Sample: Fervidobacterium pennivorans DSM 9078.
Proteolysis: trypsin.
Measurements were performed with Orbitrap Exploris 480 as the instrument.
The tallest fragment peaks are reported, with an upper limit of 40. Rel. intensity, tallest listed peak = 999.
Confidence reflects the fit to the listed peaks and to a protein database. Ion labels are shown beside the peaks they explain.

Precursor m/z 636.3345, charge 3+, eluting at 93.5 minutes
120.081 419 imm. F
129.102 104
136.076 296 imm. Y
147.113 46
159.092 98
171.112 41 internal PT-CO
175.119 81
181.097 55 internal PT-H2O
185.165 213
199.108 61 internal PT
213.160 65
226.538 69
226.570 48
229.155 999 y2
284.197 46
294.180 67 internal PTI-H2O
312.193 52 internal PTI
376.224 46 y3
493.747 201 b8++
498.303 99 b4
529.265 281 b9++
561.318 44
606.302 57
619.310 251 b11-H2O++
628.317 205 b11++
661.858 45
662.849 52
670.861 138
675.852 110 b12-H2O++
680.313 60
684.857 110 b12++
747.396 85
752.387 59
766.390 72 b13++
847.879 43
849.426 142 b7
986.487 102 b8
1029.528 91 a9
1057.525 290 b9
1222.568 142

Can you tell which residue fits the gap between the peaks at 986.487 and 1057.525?
Observed 71.038, residue mass 71.037, matched to alanine (A).

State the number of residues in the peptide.
16 residues in total.

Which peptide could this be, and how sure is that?
RILDYGMHAPTIYFPL, almost certain

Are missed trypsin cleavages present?
1, on the C-terminal side of R1.

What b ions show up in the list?
b4, b7, b8, b9, b11, b12 and b13.

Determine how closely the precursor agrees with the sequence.
Calc. m/z 636.3343, error +0.3 ppm.